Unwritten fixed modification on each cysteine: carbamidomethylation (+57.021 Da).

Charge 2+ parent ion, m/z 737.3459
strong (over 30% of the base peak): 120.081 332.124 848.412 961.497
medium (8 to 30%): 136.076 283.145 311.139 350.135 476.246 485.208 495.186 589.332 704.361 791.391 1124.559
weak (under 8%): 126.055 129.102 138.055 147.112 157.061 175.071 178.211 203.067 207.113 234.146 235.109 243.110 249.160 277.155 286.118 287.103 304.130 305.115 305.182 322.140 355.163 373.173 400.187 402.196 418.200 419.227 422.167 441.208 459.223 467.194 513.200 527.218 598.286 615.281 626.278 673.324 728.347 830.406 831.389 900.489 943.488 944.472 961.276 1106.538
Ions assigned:
y1: 147.112
y2: 234.146
y3: 305.182
y4: 419.227
y5: 476.246
y6: 589.332
y7: 704.361
y8: 791.391
y9: 848.412
y10: 961.497
y11: 1124.559
b2: 203.067
b3: 350.135
b4: 513.200
b5: 626.278
y1-18: 129.102
y4-17: 402.196
y5-17: 459.223
y9-18: 830.406
y9-17: 831.389
y10-18: 943.488
y10-17: 944.472
b3-18: 332.124
b4-18: 495.186
a2: 175.071
a3: 322.140
a5: 598.286
p-18^2: 728.347
SF-28 internal: 207.113
SF internal: 235.109
GNA internal: 243.110
YL-28 internal: 249.160
YL internal: 277.155
FY-28 internal: 283.145
FY internal: 311.139
LGSD internal: 373.173
immonium F: 120.081
immonium Y: 136.076
Leading candidate: N[+0.9840]SFYLGSDIGNASK, probability 98%
PTMs: deamidation on N1
Chemical formula: C64H96N16O24
Error: -0.7 ppm
Backbone bonds with an ion: 12 of 13
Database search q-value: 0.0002
Precursor neutral mass: 1472.677 Da
Order not shown by the fragments: N1-S2

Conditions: Organisms in this study: Spodoptera frugiperda and Trichoplusia ni. Experimental condition: strain: High Five; material: cells; extract: tryptic peptides, high pH reversed-phase prefractionated; method: MaxQuant Andromeda peak list, HCD FTMS. Proteins were cut into peptides with trypsin. The peak lists were processed by MaxQuant, which moves fragments of known charge to their 1+ m/z.